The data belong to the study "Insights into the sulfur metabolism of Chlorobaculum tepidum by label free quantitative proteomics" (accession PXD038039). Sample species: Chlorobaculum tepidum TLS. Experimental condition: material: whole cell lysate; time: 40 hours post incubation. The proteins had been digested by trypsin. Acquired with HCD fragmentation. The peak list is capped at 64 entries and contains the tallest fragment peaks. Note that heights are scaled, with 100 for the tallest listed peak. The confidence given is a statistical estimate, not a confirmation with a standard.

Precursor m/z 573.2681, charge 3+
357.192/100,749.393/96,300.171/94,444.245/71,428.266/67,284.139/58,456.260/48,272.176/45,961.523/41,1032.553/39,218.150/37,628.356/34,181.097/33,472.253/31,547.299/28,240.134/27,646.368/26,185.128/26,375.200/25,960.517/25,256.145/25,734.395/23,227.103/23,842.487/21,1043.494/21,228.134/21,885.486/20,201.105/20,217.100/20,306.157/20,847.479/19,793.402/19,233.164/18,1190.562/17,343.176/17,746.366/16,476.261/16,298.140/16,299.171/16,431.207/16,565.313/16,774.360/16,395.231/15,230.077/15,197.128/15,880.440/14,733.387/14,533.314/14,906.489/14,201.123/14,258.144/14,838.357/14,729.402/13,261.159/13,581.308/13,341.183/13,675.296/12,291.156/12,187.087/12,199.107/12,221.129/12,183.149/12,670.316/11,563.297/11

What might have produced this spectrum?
{"M(+15.99)PPWFYMPAHPEAK": "99%"}

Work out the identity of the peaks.
181.097	b2-CH4SO
201.123	y2-NH3
217.100	a2
218.150	y2
291.156	y5++
298.140	internal PEA
306.157	internal PAH
375.200	y7++
431.207	internal PWF
444.245	y4
563.297	y5-H2O
581.308	y5
675.296	b5
749.393	y7
774.360	b6-CH4SO
838.357	b6
880.440	y8
1043.494	y9
1190.562	y10

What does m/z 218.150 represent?
m/z 218.150, ion y2, the last 2 residues (AK), charge 1+.